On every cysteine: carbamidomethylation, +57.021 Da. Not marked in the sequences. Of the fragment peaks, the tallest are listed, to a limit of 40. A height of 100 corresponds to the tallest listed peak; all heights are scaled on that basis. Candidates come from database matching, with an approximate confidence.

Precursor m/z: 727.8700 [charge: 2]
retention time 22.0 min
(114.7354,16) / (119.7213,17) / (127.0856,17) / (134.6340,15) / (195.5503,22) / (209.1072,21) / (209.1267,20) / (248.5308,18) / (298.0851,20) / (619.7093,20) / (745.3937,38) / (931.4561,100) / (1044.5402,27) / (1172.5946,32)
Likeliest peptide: GPQGALGEP(ox)GKQGSR (very low, 35%) or another sequence or form (medium, 65%)
Observed mass: 1453.725 Da
What each peak is:
931.46 → y9
745.39 → y7
1172.59 → y12
1044.54 → y10
127.09 → a2

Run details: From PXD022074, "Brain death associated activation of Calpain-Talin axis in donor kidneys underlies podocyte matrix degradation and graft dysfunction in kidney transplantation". The biological source of the sample is Homo sapiens. Conditions of this sample: run type: fraction series; material: kidney cortex biopsy, pooled; fraction: gel slice 03. Digestion enzyme: trypsin. MS used: Q Exactive HF.